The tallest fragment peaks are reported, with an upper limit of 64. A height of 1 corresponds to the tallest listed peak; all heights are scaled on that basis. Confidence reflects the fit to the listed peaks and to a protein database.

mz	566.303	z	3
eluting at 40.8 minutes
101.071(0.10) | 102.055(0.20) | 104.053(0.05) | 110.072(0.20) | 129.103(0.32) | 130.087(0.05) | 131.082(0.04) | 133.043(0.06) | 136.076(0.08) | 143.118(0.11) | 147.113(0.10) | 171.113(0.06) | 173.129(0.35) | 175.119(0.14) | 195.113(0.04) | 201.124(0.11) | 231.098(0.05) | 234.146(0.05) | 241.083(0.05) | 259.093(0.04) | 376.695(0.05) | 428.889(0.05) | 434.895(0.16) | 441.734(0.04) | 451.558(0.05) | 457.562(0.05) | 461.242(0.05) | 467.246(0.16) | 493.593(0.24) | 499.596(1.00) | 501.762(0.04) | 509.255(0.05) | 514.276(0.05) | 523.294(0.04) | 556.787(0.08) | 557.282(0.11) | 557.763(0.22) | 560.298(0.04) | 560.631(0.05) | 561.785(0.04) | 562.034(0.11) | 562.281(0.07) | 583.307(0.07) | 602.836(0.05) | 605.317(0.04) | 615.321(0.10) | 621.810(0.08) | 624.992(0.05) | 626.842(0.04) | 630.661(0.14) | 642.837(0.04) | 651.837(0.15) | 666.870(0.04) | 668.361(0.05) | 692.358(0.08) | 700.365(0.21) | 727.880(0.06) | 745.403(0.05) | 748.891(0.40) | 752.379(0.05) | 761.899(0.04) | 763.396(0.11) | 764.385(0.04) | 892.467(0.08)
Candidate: TVPPHSVQVHTTTHR (almost certain, 99%)
Calculated mass: 1695.8805 Da
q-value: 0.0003
Peptide ends: one end was not made by the enzyme
Residues the ladder does not order: T1-V2, S6-V9, T13-H14
Matched peaks:
101.071(0.10) = Imm-Q | 102.055(0.20) = ? | 104.053(0.05) = ? | 110.072(0.20) = Imm-H | 129.103(0.32) = ? | 130.087(0.05) = ? | 131.082(0.04) = ? | 133.043(0.06) = ? | 136.076(0.08) = ? | 143.118(0.11) = ? | 147.113(0.10) = ? | 171.113(0.06) = ? | 173.129(0.35) = a2 | 175.119(0.14) = y1 | 195.113(0.04) = ? | 201.124(0.11) = b2 | 231.098(0.05) = ? | 234.146(0.05) = ? | 241.083(0.05) = ? | 259.093(0.04) = ? | 376.695(0.05) = y6++ | 428.889(0.05) = ? | 434.895(0.16) = ? | 441.734(0.04) = ? | 451.558(0.05) = ? | 457.562(0.05) = ? | 461.242(0.05) = ? | 467.246(0.16) = y12+++ | 493.593(0.24) = ? | 499.596(1.00) = y13+++ | 501.762(0.04) = ? | 509.255(0.05) = ? | 514.276(0.05) = y4 | 523.294(0.04) = ? | 556.787(0.08) = ? | 557.282(0.11) = ? | 557.763(0.22) = ? | 560.298(0.04) = parent-H2O+++ | 560.631(0.05) = parent-NH3+++ | 561.785(0.04) = ? | 562.034(0.11) = ? | 562.281(0.07) = ? | 583.307(0.07) = y10++ | 602.836(0.05) = ? | 605.317(0.04) = ? | 615.321(0.10) = y5 | 621.810(0.08) = ? | 624.992(0.05) = ? | 626.842(0.04) = ? | 630.661(0.14) = ? | 642.837(0.04) = b12++ | 651.837(0.15) = y11++ | 666.870(0.04) = ? | 668.361(0.05) = ? | 692.358(0.08) = ? | 700.365(0.21) = y12++ | 727.880(0.06) = ? | 745.403(0.05) = ? | 748.891(0.40) = y13++ | 752.379(0.05) = y6 | 761.899(0.04) = b14++ | 763.396(0.11) = ? | 764.385(0.04) = ? | 892.467(0.08) = ?

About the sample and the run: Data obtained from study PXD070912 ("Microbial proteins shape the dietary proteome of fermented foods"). Experimental condition: material: tempeh; extract: SDS lysate, S-Trap tryptic peptides. Digestion protease: trypsin. MS2 spectra: HCD, acquired on Orbitrap Exploris 480.